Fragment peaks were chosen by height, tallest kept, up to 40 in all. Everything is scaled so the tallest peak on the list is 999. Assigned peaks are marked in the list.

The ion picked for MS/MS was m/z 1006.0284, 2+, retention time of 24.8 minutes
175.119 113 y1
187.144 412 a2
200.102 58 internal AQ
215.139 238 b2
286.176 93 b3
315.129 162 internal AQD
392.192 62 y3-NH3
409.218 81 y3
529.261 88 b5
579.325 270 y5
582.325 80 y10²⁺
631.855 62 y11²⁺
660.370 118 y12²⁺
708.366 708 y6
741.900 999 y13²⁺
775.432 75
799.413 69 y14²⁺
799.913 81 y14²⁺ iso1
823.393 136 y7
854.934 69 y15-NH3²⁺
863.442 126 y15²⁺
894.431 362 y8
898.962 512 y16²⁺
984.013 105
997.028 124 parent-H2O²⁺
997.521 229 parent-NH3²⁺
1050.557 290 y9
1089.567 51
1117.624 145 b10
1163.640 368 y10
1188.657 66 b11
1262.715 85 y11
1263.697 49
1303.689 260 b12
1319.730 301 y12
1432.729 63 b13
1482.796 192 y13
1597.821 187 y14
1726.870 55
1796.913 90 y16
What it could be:
1. TIAQDYGVLK(+28.03)ADEGISFR	0.90
Elemental formula: C90H143N23O29
Intensity explained: 96%
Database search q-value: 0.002
Protein match: Peroxiredoxin-1 (Prdx1, P35700)
Protein's organism: Mus musculus

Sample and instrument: Sample species: Mus musculus. Conditions of this sample: strain: C57BL/6; material: liver; health: healthy adult male; extract: tryptic and Lys-C peptides; mix: light and heavy dimethyl-labelled liver digest 1:1. The peptides come from proteins digested with trypsin. Instrument: Q Exactive.